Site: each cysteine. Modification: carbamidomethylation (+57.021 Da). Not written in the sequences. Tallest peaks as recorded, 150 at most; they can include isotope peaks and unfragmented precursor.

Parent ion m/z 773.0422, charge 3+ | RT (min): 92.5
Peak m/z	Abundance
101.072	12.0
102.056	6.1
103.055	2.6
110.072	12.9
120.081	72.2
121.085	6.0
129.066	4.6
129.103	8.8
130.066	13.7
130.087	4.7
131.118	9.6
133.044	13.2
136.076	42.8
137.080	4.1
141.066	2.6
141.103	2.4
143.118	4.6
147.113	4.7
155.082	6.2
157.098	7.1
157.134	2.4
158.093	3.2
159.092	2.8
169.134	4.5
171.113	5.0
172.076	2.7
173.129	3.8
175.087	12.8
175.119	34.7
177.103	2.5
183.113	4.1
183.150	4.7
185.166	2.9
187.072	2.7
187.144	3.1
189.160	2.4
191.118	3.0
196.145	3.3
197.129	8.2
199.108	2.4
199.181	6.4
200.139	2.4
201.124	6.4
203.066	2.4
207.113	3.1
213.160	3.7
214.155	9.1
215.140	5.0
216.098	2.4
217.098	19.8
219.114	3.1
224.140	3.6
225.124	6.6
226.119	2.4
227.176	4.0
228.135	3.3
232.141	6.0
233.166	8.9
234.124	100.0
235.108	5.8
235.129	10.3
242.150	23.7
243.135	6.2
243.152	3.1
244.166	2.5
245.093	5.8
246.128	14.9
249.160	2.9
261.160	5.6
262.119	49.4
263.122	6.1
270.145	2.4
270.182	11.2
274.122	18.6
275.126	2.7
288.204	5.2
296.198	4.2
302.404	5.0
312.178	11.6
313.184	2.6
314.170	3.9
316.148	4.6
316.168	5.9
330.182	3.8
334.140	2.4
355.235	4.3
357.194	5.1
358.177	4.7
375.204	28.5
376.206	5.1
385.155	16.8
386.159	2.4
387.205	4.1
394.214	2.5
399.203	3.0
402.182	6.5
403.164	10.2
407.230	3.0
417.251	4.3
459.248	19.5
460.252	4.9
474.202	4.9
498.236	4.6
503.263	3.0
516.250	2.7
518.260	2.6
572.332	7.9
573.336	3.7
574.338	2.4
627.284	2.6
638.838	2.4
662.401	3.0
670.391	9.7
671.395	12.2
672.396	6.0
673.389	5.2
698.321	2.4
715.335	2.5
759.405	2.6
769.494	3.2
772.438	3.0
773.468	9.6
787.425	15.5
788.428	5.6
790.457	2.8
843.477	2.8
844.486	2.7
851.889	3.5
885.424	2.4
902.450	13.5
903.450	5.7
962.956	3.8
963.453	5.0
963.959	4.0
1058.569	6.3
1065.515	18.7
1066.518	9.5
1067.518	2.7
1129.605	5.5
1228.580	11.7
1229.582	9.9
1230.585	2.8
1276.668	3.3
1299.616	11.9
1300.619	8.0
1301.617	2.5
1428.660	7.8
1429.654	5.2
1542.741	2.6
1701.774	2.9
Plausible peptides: {"NFIQLCLEAYYDNTIFHR": "99%"}
Elemental formula: C106H153N27O30S
Bond coverage: 14 of 17
Source protein: Spliceosome-associated protein CWC27 homolog (CWC27, Q6UX04)
Neutral mass: 2316.105 Da
Order not fixed by the main ion series: N1-F2, C6-L7, N13-T14
Annotated peaks: 101.072: imm(Q) | 102.056: imm(E) | 110.072: imm(H) | 120.081: imm(F) | 121.085: imm(F) isotope | 133.044: imm(C(cam)) | 136.076: imm(Y) | 137.080: imm(Y) isotope | 158.093: y1-NH3 | 175.119: y1 | 187.144: int(TI-CO) | 197.129: int(TI-H2O) | 207.113: int(AY-CO) | 214.155: int(IQ-CO) | 215.140: int(TI) | 216.098: int(NT) | 225.124: int(LE-H2O) | 233.166: int(FI-CO) | 234.124: a2 | 235.108: int(AY) | 235.129: a2 isotope | 242.150: int(IQ) | 243.135: int(LE) | 243.152: int(IQ) isotope | 245.093: b2-NH3 | 246.128: int(LC-CO) | 261.160: int(FI) | 262.119: b2 | 263.122: b2 isotope | 274.122: int(LC) | 275.126: int(LC) isotope | 312.178: y2 | 313.184: y2 isotope | 314.170: int(LEA) | 355.235: int(IQL) | 357.194: b3-H2O | 358.177: b3-NH3 | 375.204: b3 | 376.206: b3 isotope | 385.155: int(CLE-H2O) | 386.159: int(CLE-H2O) isotope | 387.205: int(LCL) | 394.214: y6++ | 402.182: int(QLC) | 403.164: int(CLE) | 459.248: y3 | 460.252: y3 isotope | 474.202: int(CLEA) | 503.263: b4 | 516.250: int(LCLE) | 572.332: y4 | 573.336: y4 isotope | 574.338: y4 2nd isotope | 787.425: y6 | 788.428: y6 isotope | 885.424: y7-NH3 | 902.450: y7 | 903.450: y7 isotope | 962.956: y15-H2O++ | 963.453: y15-NH3++ | 963.959: y15-NH3++ isotope | 1065.515: y8 | 1066.518: y8 isotope | 1067.518: y8 2nd isotope | 1228.580: y9 | 1229.582: y9 isotope | 1230.585: y9 2nd isotope | 1299.616: y10 | 1300.619: y10 isotope | 1301.617: y10 2nd isotope | 1428.660: y11 | 1429.654: y11 isotope | 1701.774: y13

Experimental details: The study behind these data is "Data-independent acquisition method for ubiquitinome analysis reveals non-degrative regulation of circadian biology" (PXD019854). This one is from Homo sapiens. Sample conditions: strain: U2OS; material: cells; treatment: MG132 (proteasome inhibitor); dose: 10 µM; time: 4 h; medium: DMEM with 10% fetal bovine serum; extract: diGly (K-ε-GG) antibody enrichment; fraction: pool P1. Cleavage enzyme: trypsin. The peptide ions were fragmented by HCD; the mass spectrometer was Q Exactive.